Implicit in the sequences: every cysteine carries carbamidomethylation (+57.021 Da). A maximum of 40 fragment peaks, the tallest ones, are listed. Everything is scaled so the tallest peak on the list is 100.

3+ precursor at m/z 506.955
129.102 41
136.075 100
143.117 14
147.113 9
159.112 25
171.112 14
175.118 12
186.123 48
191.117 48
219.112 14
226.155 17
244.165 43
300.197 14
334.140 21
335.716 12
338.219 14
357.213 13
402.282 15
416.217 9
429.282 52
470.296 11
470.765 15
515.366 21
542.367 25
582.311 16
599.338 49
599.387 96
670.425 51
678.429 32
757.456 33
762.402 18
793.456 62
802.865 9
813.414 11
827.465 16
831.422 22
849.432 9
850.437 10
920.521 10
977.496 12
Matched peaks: {"147.113": "y1 +K", "244.165": "y2 +P", "429.282": "y4 +GK", "542.367": "y5 +L", "599.387": "y6 +G", "300.197": "y6 2+", "670.425": "y7 +A", "335.716": "y7 2+", "757.456": "y8 +S", "920.521": "y9 +Y", "171.112": "b1 +(ac)-K", "357.213": "b3 +SV", "470.296": "b4 +L", "599.338": "b5 +E", "762.402": "b6 +Y", "849.432": "b7 +S", "977.496": "b9 +AG", "129.102": "y1-H2O", "226.155": "y2-H2O", "582.311": "b5-NH3", "831.422": "b7-H2O", "416.217": "b7-H2O 2+", "143.117": "a1", "186.123": "GK internal", "136.075": "imm Y", "850.437": "b7 isotope"}
Candidates, best first: {"(ac)-KSVLEYSAGLGKPK": "highly likely"}
Chemical formula: C69H115N17O21; Cleavages seen: 11 of 13; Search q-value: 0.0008; Source protein: Biopolymer transporter ExbD (Fjoh_0491, A5FMP2); Position in protein: 121-134; Species: Flavobacterium johnsoniae; Precursor neutral mass: 1517.843 Da

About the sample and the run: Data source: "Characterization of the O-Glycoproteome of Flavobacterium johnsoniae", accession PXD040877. This one is from Flavobacterium johnsoniae UW101. Recorded for this sample: strain: UW101; extract: SDS-PAGE gel bands, trypsin digest. The proteins were cleaved with trypsin. Instrument | Orbitrap Fusion Lumos.